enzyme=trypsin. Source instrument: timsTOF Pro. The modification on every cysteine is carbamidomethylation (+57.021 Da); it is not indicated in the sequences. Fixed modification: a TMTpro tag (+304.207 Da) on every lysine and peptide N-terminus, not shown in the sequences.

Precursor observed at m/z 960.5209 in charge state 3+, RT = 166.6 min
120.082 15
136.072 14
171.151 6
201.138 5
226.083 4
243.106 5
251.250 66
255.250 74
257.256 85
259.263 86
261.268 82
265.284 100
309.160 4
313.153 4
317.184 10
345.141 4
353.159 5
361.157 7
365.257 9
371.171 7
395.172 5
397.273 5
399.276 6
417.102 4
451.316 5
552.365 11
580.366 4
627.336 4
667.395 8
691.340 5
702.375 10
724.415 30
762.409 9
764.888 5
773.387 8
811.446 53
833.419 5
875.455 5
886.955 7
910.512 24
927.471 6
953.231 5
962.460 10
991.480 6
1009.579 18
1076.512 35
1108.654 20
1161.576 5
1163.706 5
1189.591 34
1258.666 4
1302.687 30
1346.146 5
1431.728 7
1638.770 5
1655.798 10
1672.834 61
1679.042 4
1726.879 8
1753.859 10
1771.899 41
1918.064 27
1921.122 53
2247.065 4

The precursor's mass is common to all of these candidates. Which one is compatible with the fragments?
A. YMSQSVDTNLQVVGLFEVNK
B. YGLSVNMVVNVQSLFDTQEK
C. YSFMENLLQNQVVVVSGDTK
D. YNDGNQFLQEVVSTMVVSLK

Choose C, YSFMENLLQNQVVVVSGDTK.

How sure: 99%
Peak labels: 120.082 (immonium F), 451.316 (y1), 552.365 (y2), 667.395 (y3), 702.375 (b3), 724.415 (y4), 811.446 (y5), 833.419 (b4), 910.512 (y6), 962.460 (b5), 1009.579 (y7), 1076.512 (b6), 1108.654 (y8), 1189.591 (b7), 1302.687 (b8), 1655.798 (b11-NH3), 1672.834 (b11), 1753.859 (b12-H2O), 1771.899 (b12), 1918.064 (y15)